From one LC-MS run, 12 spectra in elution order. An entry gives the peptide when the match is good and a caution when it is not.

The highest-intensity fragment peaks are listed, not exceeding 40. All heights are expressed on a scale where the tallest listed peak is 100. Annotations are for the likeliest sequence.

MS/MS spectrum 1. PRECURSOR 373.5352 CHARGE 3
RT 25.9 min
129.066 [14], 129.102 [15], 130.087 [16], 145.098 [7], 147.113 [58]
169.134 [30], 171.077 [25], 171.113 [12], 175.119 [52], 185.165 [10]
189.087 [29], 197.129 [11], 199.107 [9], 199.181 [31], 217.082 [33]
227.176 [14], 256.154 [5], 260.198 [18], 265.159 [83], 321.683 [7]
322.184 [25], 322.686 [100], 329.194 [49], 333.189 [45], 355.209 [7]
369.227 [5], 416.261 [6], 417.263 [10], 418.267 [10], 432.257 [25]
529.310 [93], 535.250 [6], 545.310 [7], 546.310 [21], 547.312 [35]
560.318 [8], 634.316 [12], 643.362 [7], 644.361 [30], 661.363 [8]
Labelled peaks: [(147.113, "y1"), (535.250, "y4"), (129.102, "y1-H2O"), (130.087, "y1-NH3"), (185.165, "a2")]
Assignment: VLQELEVC[Carbamidomethyl]K isolated at M+1 - 35% or AWHPPPVSAR isolated at M+1 - 35%

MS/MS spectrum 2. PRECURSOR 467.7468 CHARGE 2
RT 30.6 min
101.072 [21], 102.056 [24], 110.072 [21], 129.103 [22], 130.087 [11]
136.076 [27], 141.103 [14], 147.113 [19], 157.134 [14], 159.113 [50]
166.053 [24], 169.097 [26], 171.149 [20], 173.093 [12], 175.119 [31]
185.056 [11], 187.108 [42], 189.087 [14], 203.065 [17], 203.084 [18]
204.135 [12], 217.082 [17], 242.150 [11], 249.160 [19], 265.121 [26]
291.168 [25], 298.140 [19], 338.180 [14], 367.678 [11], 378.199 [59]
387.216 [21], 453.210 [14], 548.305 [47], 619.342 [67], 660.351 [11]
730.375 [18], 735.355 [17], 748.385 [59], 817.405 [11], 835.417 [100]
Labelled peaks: [(147.113, "y1"), (204.135, "y2"), (291.168, "y3"), (378.199, "y4"), (548.305, "y6"), (619.342, "y7"), (748.385, "y8"), (835.417, "y9"), (187.108, "b2"), (129.103, "y1-H2O"), (130.087, "y1-NH3"), (730.375, "y8-H2O"), (817.405, "y9-H2O"), (169.097, "b2-H2O"), (298.140, "b3-H2O"), (159.113, "a2"), (189.087, "int SE-CO"), (217.082, "int SE"), (242.150, "int AGI"), (102.056, "imm. E")]
Assignment: VSEAGISSGK - 99%
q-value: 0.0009; Order not shown by the fragments: G5-I6

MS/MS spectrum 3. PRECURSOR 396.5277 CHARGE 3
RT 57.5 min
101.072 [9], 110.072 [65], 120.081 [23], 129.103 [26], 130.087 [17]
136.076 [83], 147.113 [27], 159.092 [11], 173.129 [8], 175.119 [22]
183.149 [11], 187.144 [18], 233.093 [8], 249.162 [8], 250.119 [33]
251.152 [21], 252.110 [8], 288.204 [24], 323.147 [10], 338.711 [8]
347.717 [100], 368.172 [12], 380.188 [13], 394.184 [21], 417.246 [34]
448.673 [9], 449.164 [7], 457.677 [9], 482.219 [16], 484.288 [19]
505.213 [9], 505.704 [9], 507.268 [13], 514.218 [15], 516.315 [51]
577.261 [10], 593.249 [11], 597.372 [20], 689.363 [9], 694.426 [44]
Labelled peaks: [(175.119, "y1"), (482.219, "y3"), (252.110, "b2"), (323.147, "b3"), (394.184, "b4"), (507.268, "b5"), (593.249, "y4-NH3"), (101.072, "imm. Q"), (110.072, "imm. H"), (120.081, "imm. F")]
Assignment: NHAALAQFC[Carbamidomethyl]R - 80%

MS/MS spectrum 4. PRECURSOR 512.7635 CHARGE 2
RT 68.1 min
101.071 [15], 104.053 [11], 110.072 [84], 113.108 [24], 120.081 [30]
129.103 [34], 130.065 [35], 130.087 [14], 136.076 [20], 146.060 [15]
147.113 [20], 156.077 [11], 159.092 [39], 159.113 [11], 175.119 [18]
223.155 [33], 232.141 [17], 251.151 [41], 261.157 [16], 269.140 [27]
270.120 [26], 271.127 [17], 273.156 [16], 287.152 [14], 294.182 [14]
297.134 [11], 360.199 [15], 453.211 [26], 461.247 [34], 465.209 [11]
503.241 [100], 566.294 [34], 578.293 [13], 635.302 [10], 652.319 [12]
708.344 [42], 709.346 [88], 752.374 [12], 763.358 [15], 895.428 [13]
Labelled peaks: [(147.113, "y1"), (294.182, "y2"), (251.151, "b2"), (503.241, "b4"), (129.103, "y1-H2O"), (130.087, "y1-NH3"), (223.155, "a2"), (110.072, "imm. H"), (120.081, "imm. F")]
Assignment: HLDHVEFK - 95%
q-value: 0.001; Order not shown by the fragments: H1-L2, D3-H4, V5-E6

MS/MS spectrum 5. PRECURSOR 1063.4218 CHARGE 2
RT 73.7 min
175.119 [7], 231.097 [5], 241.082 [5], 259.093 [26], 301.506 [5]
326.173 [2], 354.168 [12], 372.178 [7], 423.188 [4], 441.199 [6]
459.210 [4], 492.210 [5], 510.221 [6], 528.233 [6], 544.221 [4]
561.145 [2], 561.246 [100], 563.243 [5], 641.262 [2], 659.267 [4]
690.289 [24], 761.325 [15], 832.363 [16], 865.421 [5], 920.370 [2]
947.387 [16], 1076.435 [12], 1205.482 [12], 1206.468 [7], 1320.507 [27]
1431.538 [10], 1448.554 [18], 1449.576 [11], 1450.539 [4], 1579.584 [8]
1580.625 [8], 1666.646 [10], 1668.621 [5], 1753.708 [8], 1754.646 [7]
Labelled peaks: [(175.119, "y1"), (561.246, "y4"), (690.289, "y5"), (761.325, "y6"), (832.363, "y7"), (947.387, "y8"), (1076.435, "y9"), (1205.482, "y10"), (1320.507, "y11"), (1448.554, "y12"), (1579.584, "y13"), (1666.646, "y14"), (259.093, "b2"), (372.178, "b3"), (459.210, "b4"), (920.370, "b8"), (544.221, "y4-NH3"), (1431.538, "y12-NH3"), (241.082, "b2-H2O"), (354.168, "b3-H2O"), (441.199, "b4-H2O"), (528.233, "b5-H2O"), (659.267, "b6-H2O"), (231.097, "a2")]
Assignment: EELSSMQDEEDAAEPC[Carbamidomethyl]ER isolated at M+1 - 99%
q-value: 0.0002; Order not shown by the fragments: P15-E17

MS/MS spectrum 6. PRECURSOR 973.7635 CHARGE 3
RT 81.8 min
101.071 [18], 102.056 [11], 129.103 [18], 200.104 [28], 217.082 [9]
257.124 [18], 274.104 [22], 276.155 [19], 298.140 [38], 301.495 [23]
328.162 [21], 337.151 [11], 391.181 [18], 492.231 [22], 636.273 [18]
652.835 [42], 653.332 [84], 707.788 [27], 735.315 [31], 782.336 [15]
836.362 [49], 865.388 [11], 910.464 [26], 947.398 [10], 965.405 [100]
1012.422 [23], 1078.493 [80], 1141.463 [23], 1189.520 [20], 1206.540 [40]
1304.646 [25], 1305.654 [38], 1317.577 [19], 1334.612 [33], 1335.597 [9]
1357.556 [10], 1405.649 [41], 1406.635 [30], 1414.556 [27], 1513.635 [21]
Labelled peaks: [(276.155, "y2"), (391.181, "y3"), (492.231, "y4"), (735.315, "y6"), (836.362, "y7"), (965.405, "y8"), (1078.493, "y9"), (1206.540, "y10"), (1334.612, "y11"), (1405.649, "y12"), (782.336, "b7"), (1012.422, "b9"), (1141.463, "b10"), (1357.556, "b12"), (1414.556, "b13"), (1513.635, "b14"), (129.103, "y1-H2O"), (947.398, "y8-H2O"), (1189.520, "y10-NH3"), (1317.577, "y11-NH3"), (337.151, "b3-H2O"), (636.273, "b6-H2O"), (865.388, "b8-H2O"), (102.056, "a1"), (200.104, "int AQ"), (217.082, "int ES"), (257.124, "int QQ"), (274.104, "int SEG"), (328.162, "int AQQ"), (101.071, "imm. Q")]
Assignment: EPQGNQQTEESEGVAQQIETNETDEK isolated at M+1 - 99%
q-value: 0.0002; Order not shown by the fragments: E1-Q7, T8-E9, S11-E12, N21-E22, E25-K26

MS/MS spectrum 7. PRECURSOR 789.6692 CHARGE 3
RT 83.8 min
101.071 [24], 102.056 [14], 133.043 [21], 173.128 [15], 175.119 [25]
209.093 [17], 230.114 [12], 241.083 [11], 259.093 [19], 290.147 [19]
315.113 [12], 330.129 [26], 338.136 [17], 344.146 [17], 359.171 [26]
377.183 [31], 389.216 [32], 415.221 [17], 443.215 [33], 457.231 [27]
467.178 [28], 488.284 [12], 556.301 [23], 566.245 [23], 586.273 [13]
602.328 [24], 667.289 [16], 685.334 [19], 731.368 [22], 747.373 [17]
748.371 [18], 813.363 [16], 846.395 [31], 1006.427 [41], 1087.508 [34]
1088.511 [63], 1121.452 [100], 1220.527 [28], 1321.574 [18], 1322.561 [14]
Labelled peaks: [(175.119, "y1"), (290.147, "y2"), (389.216, "y3"), (488.284, "y4"), (602.328, "y5"), (731.368, "y6"), (846.395, "y7"), (1006.427, "y8"), (1121.452, "y9"), (1220.527, "y10"), (1321.574, "y11"), (813.363, "b7"), (209.093, "b2-H2O"), (338.136, "b3-H2O"), (467.178, "b4-H2O"), (566.245, "b5-H2O"), (667.289, "b6-H2O"), (102.056, "a1"), (230.114, "int TQ"), (241.083, "int EE-H2O"), (259.093, "int EE"), (101.071, "imm. Q"), (133.043, "imm. C(cam)")]
Assignment: EPEEVTQC[Carbamidomethyl]ATVDC[Carbamidomethyl]DENVVDR isolated at M+2 - 98%
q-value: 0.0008; Order not shown by the fragments: E1-Q7, C8-A9

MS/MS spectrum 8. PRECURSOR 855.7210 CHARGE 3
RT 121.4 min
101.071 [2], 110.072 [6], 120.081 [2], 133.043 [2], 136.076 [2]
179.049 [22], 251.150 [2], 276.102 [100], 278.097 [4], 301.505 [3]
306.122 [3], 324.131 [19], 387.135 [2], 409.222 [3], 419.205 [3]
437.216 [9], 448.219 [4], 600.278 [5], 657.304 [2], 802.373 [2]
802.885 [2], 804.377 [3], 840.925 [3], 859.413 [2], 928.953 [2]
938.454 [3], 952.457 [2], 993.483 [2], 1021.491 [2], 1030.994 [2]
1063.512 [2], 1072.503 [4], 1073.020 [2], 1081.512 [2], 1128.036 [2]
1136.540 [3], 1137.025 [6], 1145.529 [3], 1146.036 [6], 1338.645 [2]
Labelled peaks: [(179.049, "y1"), (276.102, "y2"), (324.131, "b3"), (437.216, "b4"), (600.278, "b5"), (657.304, "b6"), (804.377, "b7"), (802.373, "b14²⁺"), (1145.529, "b21²⁺"), (387.135, "y3-H2O"), (306.122, "b3-H2O"), (419.205, "b4-H2O"), (928.953, "b17-H2O²⁺"), (1021.491, "b19-H2O²⁺"), (1072.503, "b20-NH3²⁺"), (1136.540, "b21-H2O²⁺"), (1137.025, "b21-NH3²⁺"), (409.222, "a4"), (251.150, "int HI"), (101.071, "imm. Q"), (110.072, "imm. H"), (120.081, "imm. F"), (133.043, "imm. C(cam)"), (136.076, "imm. Y"), (1146.036, "b21²⁺ iso1")]
Assignment: EGHIYGFGLSNYHQLGTQGTEPC[Carbamidomethyl] - 90%
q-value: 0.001; Order not shown by the fragments: E1-H3, G8-Q14, L15-E21

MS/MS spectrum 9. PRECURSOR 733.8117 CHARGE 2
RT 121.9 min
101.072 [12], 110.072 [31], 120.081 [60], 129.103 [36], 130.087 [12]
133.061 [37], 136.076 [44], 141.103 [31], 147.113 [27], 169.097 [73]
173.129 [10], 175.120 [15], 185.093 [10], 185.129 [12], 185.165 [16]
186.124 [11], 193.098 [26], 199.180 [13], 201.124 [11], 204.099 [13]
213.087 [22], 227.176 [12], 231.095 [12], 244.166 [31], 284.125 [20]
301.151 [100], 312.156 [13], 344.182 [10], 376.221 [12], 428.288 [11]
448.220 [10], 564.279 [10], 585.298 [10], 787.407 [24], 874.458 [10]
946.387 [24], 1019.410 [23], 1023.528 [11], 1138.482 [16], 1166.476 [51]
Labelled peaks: [(133.061, "y1"), (204.099, "y2"), (301.151, "y3"), (448.220, "y4"), (1019.410, "b10"), (1166.476, "b11"), (284.125, "y3-NH3"), (193.098, "a2"), (1138.482, "a11"), (141.103, "int PA-CO"), (169.097, "int PA"), (185.093, "int PD-CO"), (213.087, "int PD"), (110.072, "imm. H"), (120.081, "imm. F"), (136.076, "imm. Y")]
Assignment: GYGPDGHFGMFPAN - 85%
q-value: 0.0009; Order not shown by the fragments: G1-M10

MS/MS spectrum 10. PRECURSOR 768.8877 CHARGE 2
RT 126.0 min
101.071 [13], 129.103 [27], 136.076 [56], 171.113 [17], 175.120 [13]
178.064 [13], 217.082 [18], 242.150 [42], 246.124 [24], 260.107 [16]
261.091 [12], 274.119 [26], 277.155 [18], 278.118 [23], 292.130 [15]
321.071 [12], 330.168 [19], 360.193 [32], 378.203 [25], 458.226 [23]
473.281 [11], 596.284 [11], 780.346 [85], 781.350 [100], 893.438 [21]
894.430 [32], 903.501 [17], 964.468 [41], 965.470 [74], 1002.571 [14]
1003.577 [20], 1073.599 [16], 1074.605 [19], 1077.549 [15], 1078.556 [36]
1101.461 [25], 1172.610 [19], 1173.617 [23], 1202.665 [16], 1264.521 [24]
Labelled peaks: [(175.120, "y1"), (780.346, "y7"), (893.438, "y8"), (964.468, "y9"), (1077.549, "y10"), (217.082, "b2"), (330.168, "b3"), (458.226, "b4"), (101.071, "imm. Q"), (136.076, "imm. Y"), (781.350, "y7 iso1"), (965.470, "y9 iso1"), (1078.556, "y10 iso1")]
Assignment: TDIQIALPAGC[Carbamidomethyl]YGR isolated at M+2 - 99%
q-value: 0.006; Order not shown by the fragments: T1-D2, P8-G13

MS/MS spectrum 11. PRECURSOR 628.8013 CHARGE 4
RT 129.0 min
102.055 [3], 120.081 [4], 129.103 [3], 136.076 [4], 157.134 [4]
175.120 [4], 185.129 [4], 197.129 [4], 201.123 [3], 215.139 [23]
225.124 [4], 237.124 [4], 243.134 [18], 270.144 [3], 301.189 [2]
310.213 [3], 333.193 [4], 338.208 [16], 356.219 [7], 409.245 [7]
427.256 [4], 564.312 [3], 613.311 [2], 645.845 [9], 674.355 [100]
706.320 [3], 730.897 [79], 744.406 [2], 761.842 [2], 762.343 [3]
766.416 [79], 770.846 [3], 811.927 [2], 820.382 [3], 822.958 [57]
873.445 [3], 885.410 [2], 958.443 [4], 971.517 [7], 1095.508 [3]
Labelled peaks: [(175.120, "y1"), (958.443, "y7"), (1095.508, "y8"), (706.320, "y11²⁺"), (770.846, "y12²⁺"), (820.382, "y13²⁺"), (744.406, "b6"), (873.445, "b7"), (761.842, "y12-H2O²⁺"), (762.343, "y12-NH3²⁺"), (270.144, "b2-NH3"), (613.311, "b5-H2O"), (102.055, "imm. E"), (120.081, "imm. F"), (136.076, "imm. Y")]
Assignment: TK[Carbamidomethyl]WGTIEVENTTHC[Carbamidomethyl]EFAYLR - 35%

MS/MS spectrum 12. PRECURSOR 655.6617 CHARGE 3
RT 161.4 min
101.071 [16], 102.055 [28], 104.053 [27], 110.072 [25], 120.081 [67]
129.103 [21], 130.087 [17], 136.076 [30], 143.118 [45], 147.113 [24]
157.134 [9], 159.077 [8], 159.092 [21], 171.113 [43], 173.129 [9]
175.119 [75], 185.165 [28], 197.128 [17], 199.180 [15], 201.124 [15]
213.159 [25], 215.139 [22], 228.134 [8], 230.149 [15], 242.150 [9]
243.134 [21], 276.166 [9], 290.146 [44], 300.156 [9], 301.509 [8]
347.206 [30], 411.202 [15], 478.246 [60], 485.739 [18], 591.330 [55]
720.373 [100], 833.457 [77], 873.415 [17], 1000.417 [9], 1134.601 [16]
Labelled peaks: [(175.119, "y1"), (276.166, "y2"), (347.206, "y3"), (478.246, "y4"), (591.330, "y5"), (720.373, "y6"), (833.457, "y7"), (171.113, "b2"), (300.156, "b3"), (1000.417, "b11-H2O"), (143.118, "a2"), (159.077, "int GT"), (197.128, "int TL-H2O"), (215.139, "int TL"), (243.134, "int IE"), (102.055, "imm. E"), (104.053, "imm. M")]
Assignment: AVEGAGTDESTLIEIMATR isolated at M+1 - 99%
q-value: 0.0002; Order not shown by the fragments: A1-V2, G4-L12

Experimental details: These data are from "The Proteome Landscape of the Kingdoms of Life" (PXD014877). Sample conditions: organism: Gallus gallus; fraction: high-pH fraction 7. Cleaved with trypsin. Instrument used: Q Exactive. Fragmentation used: HCD.